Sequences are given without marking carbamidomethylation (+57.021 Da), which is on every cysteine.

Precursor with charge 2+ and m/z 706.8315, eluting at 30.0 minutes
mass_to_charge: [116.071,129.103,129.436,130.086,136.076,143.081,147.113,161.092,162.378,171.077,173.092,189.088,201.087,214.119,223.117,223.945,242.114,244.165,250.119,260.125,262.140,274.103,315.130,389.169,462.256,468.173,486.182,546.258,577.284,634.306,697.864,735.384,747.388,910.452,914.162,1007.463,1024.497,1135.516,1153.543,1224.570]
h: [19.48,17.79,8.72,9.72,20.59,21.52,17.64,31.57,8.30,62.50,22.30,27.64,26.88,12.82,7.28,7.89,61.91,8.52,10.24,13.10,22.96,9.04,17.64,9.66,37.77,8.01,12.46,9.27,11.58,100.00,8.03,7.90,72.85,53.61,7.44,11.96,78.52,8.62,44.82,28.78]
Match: STAENYLGDTVDK
Chance of being right: 99%
PTMs: none; Theoretical neutral mass: 1411.6467 Da; Error: +1.2 ppm; Explained intensity: 84%; Bonds covered: 10 of 12; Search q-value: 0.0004; Protein match: Hsp70 family protein (J8J21_20575, A0ABD4Q790); Location: 77-89; Protein's organism: Mycobacterium tuberculosis; Measured neutral mass: 1411.648 Da
Identified fragments:
  129.103 y1-H2O
  130.086 y1-NH3
  136.076 imm(Y)
  147.113 y1
  161.092 a2
  171.077 b2-H2O
  173.092 int(TA)
  189.088 b2
  201.087 int(AE)
  242.114 b3-H2O
  260.125 b3
  262.140 y2
  274.103 int(GDT)
  315.130 int(AEN)
  389.169 b4
  462.256 y4
  486.182 b5-NH3
  577.284 y5
  634.306 y6
  747.388 y7
  910.452 y8
  1007.463 y9-NH3
  1024.497 y9
  1153.543 y10
  1224.570 y11

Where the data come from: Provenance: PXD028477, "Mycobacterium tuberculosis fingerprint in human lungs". The study's record names Homo sapiens and Mycobacterium tuberculosis H37Rv. Experimental condition: material: exhaled breath condensate; extract: total protein, trypsin digest. Proteins were subjected to digestion with trypsin. The instrument in this experiment was Q Exactive HF-X.